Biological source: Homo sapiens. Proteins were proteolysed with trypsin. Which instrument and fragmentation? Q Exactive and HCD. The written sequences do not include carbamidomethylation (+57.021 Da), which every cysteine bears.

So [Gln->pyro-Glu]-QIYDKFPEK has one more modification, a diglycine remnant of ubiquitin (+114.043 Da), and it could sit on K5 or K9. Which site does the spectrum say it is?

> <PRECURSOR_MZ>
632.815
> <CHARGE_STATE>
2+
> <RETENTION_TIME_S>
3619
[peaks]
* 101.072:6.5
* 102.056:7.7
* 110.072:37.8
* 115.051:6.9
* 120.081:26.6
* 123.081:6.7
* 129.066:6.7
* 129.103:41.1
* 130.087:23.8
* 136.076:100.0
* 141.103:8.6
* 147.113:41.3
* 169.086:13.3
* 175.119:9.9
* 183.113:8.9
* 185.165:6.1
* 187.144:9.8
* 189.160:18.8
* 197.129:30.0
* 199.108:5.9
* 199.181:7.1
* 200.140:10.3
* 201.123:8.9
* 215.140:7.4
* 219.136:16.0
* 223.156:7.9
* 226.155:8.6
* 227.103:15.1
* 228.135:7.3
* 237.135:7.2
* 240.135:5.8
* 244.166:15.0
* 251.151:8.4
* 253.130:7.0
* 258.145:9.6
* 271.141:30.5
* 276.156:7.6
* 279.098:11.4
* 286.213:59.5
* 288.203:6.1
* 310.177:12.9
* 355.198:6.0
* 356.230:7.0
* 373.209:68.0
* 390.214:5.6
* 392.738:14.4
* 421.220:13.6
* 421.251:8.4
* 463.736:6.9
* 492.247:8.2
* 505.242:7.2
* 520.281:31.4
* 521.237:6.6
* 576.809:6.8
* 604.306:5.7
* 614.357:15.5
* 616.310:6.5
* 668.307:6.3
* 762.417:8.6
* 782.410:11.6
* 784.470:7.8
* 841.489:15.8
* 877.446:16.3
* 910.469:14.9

Assigned site K5: [Gln->pyro-Glu]-QIYDK[GG]FPEK. Modification at K5 explains y1 at 147.113, y3 at 373.209 and y4 at 520.281; modification at K9 does not.

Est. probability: 99%
Matched peaks: 101.07: immonium Q, 102.06: immonium E, 120.08: immonium F, 129.10: y1-H2O, 130.09: y1-NH3, 136.08: immonium Y, 147.11: y1, 197.13: a2, 258.15: y2-H2O, 276.16: y2, 355.20: y3-H2O, 373.21: y3, 505.24: int(DK[GG]F), 520.28: y4, 521.24: int(YDK[GG]), 616.31: int(K[GG]FPE), 668.31: int(YDK[GG]F), 762.42: y5, 877.45: y6